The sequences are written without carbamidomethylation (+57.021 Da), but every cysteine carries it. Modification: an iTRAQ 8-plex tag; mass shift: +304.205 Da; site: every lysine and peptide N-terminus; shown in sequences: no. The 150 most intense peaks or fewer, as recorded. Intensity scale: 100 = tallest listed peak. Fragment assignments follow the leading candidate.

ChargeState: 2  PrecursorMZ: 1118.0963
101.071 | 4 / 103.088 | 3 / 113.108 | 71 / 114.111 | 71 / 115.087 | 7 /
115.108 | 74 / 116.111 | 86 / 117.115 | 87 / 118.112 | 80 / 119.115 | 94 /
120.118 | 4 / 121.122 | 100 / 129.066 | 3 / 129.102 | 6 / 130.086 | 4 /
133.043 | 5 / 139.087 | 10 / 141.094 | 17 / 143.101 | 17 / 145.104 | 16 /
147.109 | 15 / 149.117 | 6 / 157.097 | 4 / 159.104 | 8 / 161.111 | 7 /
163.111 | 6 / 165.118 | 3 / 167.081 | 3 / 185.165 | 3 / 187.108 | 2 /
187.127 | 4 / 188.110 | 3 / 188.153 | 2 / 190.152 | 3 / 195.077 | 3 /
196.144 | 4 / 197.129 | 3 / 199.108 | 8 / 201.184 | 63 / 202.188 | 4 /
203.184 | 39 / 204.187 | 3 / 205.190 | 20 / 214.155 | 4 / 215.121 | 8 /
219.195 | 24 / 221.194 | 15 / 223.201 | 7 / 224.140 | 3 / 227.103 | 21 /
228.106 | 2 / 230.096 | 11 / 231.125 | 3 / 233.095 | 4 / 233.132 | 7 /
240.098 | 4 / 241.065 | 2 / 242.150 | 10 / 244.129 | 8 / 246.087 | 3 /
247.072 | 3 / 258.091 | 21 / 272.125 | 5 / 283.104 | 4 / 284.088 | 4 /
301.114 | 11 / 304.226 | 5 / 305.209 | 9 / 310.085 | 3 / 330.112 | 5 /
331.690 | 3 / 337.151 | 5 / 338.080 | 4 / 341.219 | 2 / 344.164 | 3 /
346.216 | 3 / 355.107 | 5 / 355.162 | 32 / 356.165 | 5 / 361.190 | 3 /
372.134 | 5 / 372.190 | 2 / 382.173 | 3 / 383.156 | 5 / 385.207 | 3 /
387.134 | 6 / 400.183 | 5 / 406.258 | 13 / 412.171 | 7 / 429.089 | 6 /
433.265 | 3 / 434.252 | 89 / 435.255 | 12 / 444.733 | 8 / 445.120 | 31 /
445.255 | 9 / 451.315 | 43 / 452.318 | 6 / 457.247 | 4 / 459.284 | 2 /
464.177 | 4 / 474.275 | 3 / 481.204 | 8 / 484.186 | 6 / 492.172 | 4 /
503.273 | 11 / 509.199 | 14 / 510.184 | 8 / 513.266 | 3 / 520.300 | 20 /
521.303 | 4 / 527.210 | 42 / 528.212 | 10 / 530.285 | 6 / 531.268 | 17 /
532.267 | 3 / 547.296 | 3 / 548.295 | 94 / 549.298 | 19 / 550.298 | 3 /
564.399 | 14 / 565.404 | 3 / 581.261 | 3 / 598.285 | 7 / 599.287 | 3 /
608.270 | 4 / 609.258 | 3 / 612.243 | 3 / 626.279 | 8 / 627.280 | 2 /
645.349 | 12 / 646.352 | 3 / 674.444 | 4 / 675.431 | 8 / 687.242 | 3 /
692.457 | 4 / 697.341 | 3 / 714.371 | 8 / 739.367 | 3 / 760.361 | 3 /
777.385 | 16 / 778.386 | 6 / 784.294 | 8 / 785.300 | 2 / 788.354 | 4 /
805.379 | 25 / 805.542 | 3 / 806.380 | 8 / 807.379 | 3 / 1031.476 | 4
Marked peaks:
m/z 121.12: reporter ion
m/z 548.30: b2
m/z 119.12: reporter ion
m/z 434.25: b1
m/z 117.12: reporter ion
m/z 116.11: reporter ion
m/z 118.11: reporter ion
m/z 115.11: reporter ion
m/z 113.11: reporter ion
m/z 114.11: reporter ion
m/z 451.32: y1
m/z 527.21: PEQGD internal
m/z 355.16: PEQ internal
m/z 805.38: b4
m/z 520.30: a2
m/z 549.30: b2 iso1
m/z 531.27: b2-NH3
m/z 777.39: a4
m/z 564.40: y2
m/z 406.26: a1
m/z 645.35: b3
m/z 435.26: b1 iso1
m/z 301.11: QGD internal
m/z 528.21: PEQGD internal iso1
m/z 305.21: tag ion
m/z 806.38: b4 iso1
m/z 675.43: y3-NH3
m/z 626.28: PEQGDV internal
m/z 452.32: y1 iso1
m/z 484.19: PCPE internal
m/z 530.29: b2-H2O
m/z 778.39: a4 iso1
m/z 387.13: CPE internal
m/z 272.13: GDV internal
m/z 356.17: PEQ internal iso1
m/z 133.04: C(cam) immonium
m/z 372.13: NPC internal
m/z 400.18: QGDV internal
m/z 337.15: PEQ-H2O internal
m/z 692.46: y3
m/z 674.44: y3-H2O
m/z 788.35: b4-NH3
m/z 120.12: reporter ion
m/z 521.30: a2 iso1
m/z 101.07: Q immonium
m/z 1031.48: b6
m/z 646.35: b3 iso1
m/z 805.54: y4
m/z 612.24: PCPEQ internal
m/z 565.40: y2 iso1
m/z 550.30: b2 iso2
m/z 532.27: b2-NH3 iso1
m/z 807.38: b4 iso2
m/z 385.21: GDVI internal
m/z 627.28: PEQGDV internal iso1
m/z 341.22: VIQ internal
What it could be:
1. ENPCPEQGDVIQIK | very strong, 99%
Modified residues: only the fixed ones
Chemical formula: C82[13C]14H159N25[15N]2O31S
Mass error: -2.1 ppm
Bonds covered: 9 of 13
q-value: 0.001
Source protein: Wolf-Hirschhorn syndrome candidate 2 (Human) (Nelfa, Q5U2N1)
Residues: 470-483
Neutral mass: 2234.178 Da
Order not fixed by the main ion series: P5-E6, Q7-V10

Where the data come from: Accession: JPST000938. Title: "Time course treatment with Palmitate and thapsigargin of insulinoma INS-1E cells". Organism of origin: Rattus rattus. The sample: material: INS-1E insulinoma cells; strain: INS-1E. Protein cleavage by trypsin. MS instrument: LTQ Orbitrap Velos | fragmentation: HCD.